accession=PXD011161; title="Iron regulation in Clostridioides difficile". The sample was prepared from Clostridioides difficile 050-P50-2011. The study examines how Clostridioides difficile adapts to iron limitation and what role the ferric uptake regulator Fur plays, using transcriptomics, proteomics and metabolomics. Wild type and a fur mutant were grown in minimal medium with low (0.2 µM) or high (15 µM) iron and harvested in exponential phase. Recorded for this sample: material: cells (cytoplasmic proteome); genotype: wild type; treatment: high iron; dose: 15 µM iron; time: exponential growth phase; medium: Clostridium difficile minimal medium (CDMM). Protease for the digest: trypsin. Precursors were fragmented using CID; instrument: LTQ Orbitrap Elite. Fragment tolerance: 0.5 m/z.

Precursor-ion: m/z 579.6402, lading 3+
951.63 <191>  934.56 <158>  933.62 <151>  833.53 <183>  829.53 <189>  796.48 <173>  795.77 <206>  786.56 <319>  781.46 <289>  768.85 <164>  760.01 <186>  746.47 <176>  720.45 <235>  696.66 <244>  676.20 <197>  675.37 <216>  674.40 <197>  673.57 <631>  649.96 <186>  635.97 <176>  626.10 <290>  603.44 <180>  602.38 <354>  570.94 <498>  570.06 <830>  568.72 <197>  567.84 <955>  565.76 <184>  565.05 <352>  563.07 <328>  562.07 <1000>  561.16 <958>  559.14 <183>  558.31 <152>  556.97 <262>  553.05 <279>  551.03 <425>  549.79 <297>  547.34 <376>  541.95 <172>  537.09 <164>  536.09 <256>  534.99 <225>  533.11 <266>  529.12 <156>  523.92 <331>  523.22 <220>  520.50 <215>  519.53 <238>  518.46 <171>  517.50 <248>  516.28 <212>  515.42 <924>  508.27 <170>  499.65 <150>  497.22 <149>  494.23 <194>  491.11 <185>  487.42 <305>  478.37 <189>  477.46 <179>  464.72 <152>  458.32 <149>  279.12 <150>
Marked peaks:
| m/z | ion |
|---|---|
| 487.42 | y5 |
| 602.38 | y6 |
| 673.57 | y7 |
| 786.56 | y8 |
| 951.63 | b9 |
| 533.11 | b10 2+ |
| 626.10 | b12 2+ |
| 746.47 | b15 2+ |
| 523.92 | b10-H2O 2+ |
| 603.44 | y6 isotope |
| 674.40 | y7 isotope |
ID: VTTAFNDTTIADGIAVK - 90%
Modified residues: none; Elemental formula: C76H125N19O27; Calculated monoisotopic mass: 1735.8992 Da; Share of listed intensity explained: 18%; Backbone bonds with an ion: 5 of 16